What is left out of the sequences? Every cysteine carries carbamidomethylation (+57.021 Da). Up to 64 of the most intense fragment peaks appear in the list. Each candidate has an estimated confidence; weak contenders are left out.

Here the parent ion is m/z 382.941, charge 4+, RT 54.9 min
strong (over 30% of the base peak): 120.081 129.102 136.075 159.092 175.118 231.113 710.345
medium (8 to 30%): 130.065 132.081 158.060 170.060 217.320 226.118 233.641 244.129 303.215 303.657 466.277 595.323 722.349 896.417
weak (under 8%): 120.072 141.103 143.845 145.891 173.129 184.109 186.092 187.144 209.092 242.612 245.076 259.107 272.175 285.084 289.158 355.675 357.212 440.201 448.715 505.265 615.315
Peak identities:
175.118  y1+
303.215  y2+
466.277  y3+
233.641  y3++
595.323  y4+
710.345  y5+
355.675  y5++
896.417  y6+
448.715  y6++
505.265  y7++
289.158  y4-H2O++
440.201  y6-NH3++
259.107  b2-H2O+
615.315  b5-H2O+
244.129  internal DK
245.076  internal DE
357.212  internal DKL
120.081  imm(F)
136.075  imm(Y)
159.092  imm(W)
Peptide candidates:
  EFDKLWDEYKR (99%)
Calculated monoisotopic mass: 1527.7358 Da; Matched intensity: 56%; Backbone bonds with an ion: 7 of 10; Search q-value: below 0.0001; Protein match: Nicotinate phosphoribosyltransferase (IGS65_005590, A0AAX1K0Z5)

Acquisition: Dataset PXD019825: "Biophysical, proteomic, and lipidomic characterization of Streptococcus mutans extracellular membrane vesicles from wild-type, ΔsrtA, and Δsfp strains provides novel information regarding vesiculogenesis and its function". Species sampled: Streptococcus mutans serotype C. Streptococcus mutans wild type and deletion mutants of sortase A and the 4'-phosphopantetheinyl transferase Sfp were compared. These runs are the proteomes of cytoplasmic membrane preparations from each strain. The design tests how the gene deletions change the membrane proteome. Recorded for this sample: material: cytoplasmic membrane; medium: Terleckyj defined medium; genotype: wild type. Cleavage enzyme: trypsin. Instrument of acquisition: Q Exactive HF.